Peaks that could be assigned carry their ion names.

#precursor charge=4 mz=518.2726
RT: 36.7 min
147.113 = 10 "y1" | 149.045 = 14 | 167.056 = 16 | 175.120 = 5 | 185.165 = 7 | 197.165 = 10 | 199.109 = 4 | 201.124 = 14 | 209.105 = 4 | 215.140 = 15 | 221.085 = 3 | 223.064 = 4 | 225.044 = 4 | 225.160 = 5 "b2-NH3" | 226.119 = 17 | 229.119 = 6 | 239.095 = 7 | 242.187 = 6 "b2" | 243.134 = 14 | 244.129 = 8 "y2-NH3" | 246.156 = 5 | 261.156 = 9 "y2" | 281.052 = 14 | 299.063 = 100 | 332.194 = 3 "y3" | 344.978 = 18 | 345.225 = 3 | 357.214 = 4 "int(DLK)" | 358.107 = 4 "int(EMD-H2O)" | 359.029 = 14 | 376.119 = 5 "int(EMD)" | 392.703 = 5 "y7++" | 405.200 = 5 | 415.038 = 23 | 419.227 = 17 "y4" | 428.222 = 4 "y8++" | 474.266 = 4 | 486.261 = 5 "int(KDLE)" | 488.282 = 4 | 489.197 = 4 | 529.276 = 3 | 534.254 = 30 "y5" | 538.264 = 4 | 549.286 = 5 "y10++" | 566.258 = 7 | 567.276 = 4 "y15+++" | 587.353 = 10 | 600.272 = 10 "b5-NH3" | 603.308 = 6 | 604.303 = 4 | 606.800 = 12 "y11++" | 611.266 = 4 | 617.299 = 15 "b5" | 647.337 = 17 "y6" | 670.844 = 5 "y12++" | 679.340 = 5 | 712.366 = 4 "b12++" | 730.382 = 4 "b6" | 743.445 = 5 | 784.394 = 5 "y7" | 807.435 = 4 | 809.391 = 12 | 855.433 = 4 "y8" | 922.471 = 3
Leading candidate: KLEMDLKDLEAHIDSANK, 99%
Chemical formula: C88H148N24O31S | Calculated mass: 2069.0463 Da | Precursor error: +7.2 ppm | Matched intensity: 33% | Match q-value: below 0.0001 | Observed mass: 2069.061 Da | Residues the ladder does not order: K1-L2, M4-D5, L9-E10

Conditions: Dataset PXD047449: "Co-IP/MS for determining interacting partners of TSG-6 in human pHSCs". The sample comes from Homo sapiens. Sample conditions: material: primary hepatic stellate cells; treatment: vehicle (PBS); time: 1 h; extract: anti-His tag co-immunoprecipitation. Proteins were cut into peptides with trypsin. Acquisition: HCD on Orbitrap Fusion.